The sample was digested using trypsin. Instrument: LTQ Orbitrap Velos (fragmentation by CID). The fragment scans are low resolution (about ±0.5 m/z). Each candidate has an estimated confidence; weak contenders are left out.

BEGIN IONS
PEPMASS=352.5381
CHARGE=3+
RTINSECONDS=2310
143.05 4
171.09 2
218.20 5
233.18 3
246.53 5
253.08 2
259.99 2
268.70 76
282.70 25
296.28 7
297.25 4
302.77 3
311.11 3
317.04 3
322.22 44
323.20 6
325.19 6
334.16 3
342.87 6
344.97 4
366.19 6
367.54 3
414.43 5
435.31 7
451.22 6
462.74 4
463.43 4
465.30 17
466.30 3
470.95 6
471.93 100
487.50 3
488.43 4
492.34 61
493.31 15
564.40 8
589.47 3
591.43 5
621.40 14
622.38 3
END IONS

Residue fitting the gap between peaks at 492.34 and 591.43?
Here the gap is 99.09, a match for valine (V) with its residue mass of 99.07.

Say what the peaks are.
233.18 b4^2+; 282.70 b5^2+; 296.28 y5^2+; 322.22 y2; 366.19 b3; 414.43 y7^2+; 435.31 y3; 465.30 b4; 466.30 b4 M+1; 471.93 y8^2+; 492.34 y4; 493.31 y4 M+1; 564.40 b5; 591.43 y5; 621.40 b6; 622.38 b6 M+1

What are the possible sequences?
IDHVVGIFR (99%)

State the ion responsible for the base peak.
The signal at m/z 471.93 corresponds to y8^2+, namely the last 8 residues (DHVVGIFR), charge 2+.

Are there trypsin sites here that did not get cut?
Missed cleavages: none.